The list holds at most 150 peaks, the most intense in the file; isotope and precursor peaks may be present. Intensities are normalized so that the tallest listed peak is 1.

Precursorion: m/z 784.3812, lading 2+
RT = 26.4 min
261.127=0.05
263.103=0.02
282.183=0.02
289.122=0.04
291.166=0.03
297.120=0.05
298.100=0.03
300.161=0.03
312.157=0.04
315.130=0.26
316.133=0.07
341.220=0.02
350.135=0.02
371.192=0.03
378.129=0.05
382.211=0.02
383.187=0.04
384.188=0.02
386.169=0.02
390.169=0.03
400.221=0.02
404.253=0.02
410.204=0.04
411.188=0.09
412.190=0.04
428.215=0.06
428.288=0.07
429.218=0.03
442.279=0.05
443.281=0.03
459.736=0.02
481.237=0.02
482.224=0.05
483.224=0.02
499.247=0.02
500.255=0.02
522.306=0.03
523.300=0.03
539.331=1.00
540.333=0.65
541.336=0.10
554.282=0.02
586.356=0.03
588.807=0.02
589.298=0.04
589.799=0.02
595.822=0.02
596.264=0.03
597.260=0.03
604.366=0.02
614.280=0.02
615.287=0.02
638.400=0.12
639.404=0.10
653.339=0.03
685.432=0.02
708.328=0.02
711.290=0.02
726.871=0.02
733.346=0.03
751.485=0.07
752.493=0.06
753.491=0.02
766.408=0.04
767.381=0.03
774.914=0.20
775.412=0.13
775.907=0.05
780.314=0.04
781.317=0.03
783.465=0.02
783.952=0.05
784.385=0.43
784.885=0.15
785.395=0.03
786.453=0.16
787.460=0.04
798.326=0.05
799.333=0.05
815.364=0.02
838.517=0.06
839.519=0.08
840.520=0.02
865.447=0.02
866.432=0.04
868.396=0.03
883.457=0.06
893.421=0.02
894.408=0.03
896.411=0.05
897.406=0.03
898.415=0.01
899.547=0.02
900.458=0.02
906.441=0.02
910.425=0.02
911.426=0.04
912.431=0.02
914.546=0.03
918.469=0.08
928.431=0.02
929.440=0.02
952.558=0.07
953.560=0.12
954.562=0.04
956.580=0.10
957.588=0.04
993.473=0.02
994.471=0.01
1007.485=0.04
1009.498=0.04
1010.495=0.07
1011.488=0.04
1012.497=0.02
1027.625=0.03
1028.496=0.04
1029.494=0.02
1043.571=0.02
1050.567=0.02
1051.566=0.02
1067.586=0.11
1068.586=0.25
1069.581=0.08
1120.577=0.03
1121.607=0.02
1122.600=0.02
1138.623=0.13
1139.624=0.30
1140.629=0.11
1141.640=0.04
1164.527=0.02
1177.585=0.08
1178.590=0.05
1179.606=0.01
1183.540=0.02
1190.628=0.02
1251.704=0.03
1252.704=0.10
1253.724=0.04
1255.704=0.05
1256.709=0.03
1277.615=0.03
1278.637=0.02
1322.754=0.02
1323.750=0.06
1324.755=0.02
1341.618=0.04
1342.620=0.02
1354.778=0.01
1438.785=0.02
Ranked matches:
1) DFDFEKPGLDISGK, probable
Monoisotopic mass: 1566.7566 Da | Precursor mass error: -5.6 ppm | Explained intensity: 10% | Bond coverage: 6 of 13 | Organism: Myxococcus xanthus | Order not fixed by the main ion series: E5-D10, S12-K14
What each peak is: 263.103 is b(2), 291.166 is y(3), 350.135 is a(3), 378.129 is b(3), 404.253 is y(4), 595.822 is y(11)++, 653.339 is y(12)++, 726.871 is y(13)++, 784.385 is prec++, 784.885 is prec++ 13C, 1043.571 is y(10), 1164.527 is b(10), 1190.628 is y(11), 1277.615 is b(11)
Probable co-eluting peptide: VLVNNAGITVSAPLAK [z=2] - 428.288 is y(4), 586.356 is y(6), 956.580 is y(10), 1255.704 is y(13)

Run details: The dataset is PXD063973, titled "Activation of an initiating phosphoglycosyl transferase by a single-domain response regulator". Taxon: Myxococcus xanthus DK 1622. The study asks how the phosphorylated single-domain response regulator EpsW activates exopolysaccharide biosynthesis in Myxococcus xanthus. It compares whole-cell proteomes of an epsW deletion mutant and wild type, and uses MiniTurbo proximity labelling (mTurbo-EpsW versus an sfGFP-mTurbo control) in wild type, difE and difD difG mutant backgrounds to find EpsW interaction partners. Sample details: strain: DK1622 background; material: cells. Digestion was done with trypsin. Mass spectrometer Orbitrap Exploris 480, fragmentation HCD.